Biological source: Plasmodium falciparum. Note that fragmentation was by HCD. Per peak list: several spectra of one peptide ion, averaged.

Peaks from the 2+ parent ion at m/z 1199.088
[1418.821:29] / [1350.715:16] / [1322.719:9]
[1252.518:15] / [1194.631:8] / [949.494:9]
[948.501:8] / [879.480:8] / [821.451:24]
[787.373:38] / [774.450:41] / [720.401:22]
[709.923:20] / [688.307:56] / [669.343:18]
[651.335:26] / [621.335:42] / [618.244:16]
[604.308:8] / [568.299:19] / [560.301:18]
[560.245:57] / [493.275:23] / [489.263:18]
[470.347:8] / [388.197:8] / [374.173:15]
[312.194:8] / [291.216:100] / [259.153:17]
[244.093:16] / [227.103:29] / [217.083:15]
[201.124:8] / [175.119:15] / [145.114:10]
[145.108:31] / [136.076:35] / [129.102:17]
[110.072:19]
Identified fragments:
y1+ +K[+144.1021] 291.216
y3+ +SD 493.275
y4+ +Q 621.335
y5+ +V 720.401
y6+ +T 821.451
b1+ +[+144.1021]-N 259.153
b2+ +E 388.197
b4+ +GD 560.245
b5+ +Q 688.307
b6+ +V 787.373
y4-NH3+ 604.308
internal SL 201.124
internal SE 217.083
internal DQ 244.093
cleaved tag 145.108
Proposed sequence: [+144.1021]-NEGDQVSEMESLLTVQSDK[+144.1021]
Match probability: 99%
Chemical formula: C93[13C]6H165N25[15N]2O39S | Calculated monoisotopic mass: 2396.1621 Da | Intensity explained: 52% | Cleavages seen: 10 of 18 | Residues the ladder does not order: G3-D4, S7-L13, S17-D18